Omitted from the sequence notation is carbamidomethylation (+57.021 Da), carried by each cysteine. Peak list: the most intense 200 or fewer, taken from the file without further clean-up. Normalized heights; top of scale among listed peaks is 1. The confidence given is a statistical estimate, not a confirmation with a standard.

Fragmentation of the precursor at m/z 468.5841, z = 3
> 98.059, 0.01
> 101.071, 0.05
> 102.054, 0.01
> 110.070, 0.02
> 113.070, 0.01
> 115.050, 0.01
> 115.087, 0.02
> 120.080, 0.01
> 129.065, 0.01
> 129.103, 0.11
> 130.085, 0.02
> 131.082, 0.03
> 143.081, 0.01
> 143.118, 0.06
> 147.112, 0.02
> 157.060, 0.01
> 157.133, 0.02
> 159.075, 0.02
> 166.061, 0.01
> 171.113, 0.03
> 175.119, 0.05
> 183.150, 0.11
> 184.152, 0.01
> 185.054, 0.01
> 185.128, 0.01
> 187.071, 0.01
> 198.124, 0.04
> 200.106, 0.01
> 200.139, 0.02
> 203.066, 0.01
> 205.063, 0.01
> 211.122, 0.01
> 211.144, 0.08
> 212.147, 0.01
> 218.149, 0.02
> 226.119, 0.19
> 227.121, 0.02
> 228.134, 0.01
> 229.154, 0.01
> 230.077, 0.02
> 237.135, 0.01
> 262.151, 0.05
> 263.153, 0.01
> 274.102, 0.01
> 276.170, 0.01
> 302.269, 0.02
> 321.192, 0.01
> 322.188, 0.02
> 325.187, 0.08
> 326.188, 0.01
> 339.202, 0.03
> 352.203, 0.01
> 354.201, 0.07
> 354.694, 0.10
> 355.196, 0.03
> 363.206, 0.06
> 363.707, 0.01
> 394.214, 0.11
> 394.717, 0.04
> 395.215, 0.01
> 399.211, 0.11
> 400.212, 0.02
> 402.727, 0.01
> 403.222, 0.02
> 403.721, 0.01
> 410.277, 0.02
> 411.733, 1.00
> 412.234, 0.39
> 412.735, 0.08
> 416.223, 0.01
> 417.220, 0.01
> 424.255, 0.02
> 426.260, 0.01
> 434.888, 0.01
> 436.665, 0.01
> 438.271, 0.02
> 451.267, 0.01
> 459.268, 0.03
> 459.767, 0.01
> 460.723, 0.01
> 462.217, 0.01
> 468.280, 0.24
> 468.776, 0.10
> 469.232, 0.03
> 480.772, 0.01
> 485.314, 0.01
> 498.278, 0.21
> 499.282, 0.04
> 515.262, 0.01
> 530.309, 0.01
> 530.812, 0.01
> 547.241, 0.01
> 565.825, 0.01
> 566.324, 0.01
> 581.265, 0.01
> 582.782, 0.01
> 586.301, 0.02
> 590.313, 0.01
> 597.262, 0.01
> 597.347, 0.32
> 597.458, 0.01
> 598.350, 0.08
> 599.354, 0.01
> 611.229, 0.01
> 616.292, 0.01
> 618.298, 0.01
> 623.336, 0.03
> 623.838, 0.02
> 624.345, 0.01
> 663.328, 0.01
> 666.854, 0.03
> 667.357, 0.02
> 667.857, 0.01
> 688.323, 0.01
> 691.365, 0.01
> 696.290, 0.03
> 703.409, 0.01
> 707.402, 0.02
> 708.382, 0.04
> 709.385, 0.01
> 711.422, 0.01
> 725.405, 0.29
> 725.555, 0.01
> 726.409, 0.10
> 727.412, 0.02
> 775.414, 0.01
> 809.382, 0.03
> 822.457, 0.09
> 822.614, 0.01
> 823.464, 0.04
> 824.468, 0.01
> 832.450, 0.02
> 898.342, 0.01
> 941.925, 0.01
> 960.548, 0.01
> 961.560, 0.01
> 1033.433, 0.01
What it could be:
1. ASDAVKEIKDEAK	probable, 90%
Monoisotopic mass: 1402.7304 Da | Mass error: +0.1 ppm | Explained intensity: 10% | Cleavages seen: 11 of 12 | Protein match: Uncharacterized protein (Esi_0020_0173, D8LI03) | Protein's organism: Ectocarpus siliculosus | Measured neutral mass: 1402.730 Da | Residues the ladder does not order: D10-E11
Peak identities: 102.054 immonium E, 129.103 y1-H2O, 130.085 y1-NH3, 131.082 a2, 147.112 y1, 159.075 b2, 200.139 y2-H2O, 218.149 y2, 274.102 b3, 352.203 y6²⁺, 399.211 b8-NH3²⁺, 462.217 y4, 480.772 y8²⁺, 530.309 y9²⁺, 530.812 y9²⁺ iso1, 565.825 y10²⁺, 566.324 y10²⁺ iso1, 590.313 y5, 623.336 y11²⁺, 623.838 y11²⁺ iso1, 624.345 y11²⁺ iso2, 666.854 y12²⁺, 667.357 y12²⁺ iso1, 667.857 y12²⁺ iso2, 703.409 y6, 832.450 y7, 960.548 y8, 961.560 y8 iso1
Likely co-fragmented peptide: LPQVVHSR, charge 2, m/z 468.27; its peaks: 175.119 y1, 211.144 b2, 262.151 y2, 339.202 b3, 438.271 b4, 498.278 y4, 597.347 y5, 725.405 y6, 822.457 y7

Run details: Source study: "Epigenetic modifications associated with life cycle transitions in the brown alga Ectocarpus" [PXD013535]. The sample is from Ectocarpus siliculosus. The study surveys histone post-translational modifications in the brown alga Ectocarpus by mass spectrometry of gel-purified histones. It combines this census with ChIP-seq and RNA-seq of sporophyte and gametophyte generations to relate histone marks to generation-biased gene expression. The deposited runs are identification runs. Histones acid-extracted from isolated nuclei, TCA-precipitated, separated on 14% SDS-PAGE; bands excised and digested with trypsin/LysC (or chymotrypsin, ArgC, elastase); nanoLC-MS/MS on Q Exactive HF-X or TripleTOF 6600, Mascot search. The sample: strain: Ec32; material: histones from isolated nuclei; extract: acid-extracted histones, SDS-PAGE gel band, protease digest. Cleaved with trypsin. Data were collected with HCD fragmentation on Q Exactive HF-X.